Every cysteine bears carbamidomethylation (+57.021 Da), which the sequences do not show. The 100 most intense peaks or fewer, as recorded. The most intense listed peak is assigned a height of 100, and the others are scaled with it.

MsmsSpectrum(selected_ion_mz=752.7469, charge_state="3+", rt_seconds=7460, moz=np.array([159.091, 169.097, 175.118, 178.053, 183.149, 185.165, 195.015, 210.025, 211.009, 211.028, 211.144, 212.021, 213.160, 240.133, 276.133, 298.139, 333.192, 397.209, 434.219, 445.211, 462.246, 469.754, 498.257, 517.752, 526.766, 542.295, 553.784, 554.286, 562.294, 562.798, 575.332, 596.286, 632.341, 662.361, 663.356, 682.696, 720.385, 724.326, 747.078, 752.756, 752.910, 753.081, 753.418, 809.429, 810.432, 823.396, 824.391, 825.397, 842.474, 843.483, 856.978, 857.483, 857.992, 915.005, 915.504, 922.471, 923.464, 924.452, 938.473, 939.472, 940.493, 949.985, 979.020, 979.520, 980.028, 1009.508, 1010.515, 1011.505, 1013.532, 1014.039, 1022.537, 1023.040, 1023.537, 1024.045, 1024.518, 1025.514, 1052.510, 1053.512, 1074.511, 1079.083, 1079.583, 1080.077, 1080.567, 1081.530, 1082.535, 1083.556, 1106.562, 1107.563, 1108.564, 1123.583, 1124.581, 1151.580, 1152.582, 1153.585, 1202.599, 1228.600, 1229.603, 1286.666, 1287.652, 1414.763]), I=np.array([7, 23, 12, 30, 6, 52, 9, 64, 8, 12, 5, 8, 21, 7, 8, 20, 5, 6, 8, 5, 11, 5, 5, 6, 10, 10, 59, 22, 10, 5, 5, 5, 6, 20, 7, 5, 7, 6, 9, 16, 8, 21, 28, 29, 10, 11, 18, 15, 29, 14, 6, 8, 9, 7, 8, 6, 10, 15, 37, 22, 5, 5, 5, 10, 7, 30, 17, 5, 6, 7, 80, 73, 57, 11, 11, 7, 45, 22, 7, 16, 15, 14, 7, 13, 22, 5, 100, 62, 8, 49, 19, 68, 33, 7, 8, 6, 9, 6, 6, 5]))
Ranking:
1. VLSEDAIRTATEKPLGELWK	0.99
Modifications: none; Elemental formula: C101H166N26O32; Theoretical neutral mass: 2255.2161 Da; Precursor mass error: +1.2 ppm; Explained intensity: 28%; Bonds covered: 8 of 19; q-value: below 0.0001; Source protein: Thymidylate kinase (DTYMK, P23919); Residues: 193-212; Order not shown by the fragments: E4-D5, A6-E12, P14-L15, G16-L18, W19-K20
Interpreted peaks: Imm-W 159.091, a2 185.165, b2 213.160, y2 333.192, int. PLGE 397.209, y5 632.341, prec-NH3^3 747.078, y7 842.474, y7 iso1 843.483, y15^2 856.978, y15^2 iso1 857.483, y15^2 iso2 857.992, y17^2 979.020, y17^2 iso1 979.520, y17^2 iso2 980.028, y18-H2O^2 1013.532, y18-H2O^2 iso1 1014.039, y18^2 1022.537, y18^2 iso1 1023.040, y18^2 iso2 1023.537, y18^2 iso3 1024.045, y19^2 1079.083, y19^2 iso1 1079.583, y19^2 iso2 1080.077, b12 1286.666, b13 1414.763
Likely co-fragmented peptide: AGGPGLERGEAGVPAEFSIWTR, charge 3, m/z 753.05; its peaks: y1 175.118, y3 462.246, y4 575.332, y5 662.361, y6 809.429, b10 924.452, y7 938.473, y8 1009.508, b12 1052.510, y9 1106.562, b13 1151.580

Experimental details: Organisms in this study: Homo sapiens and Mus musculus. Proteolysis was carried out with trypsin. The mass spectrometer was Q Exactive.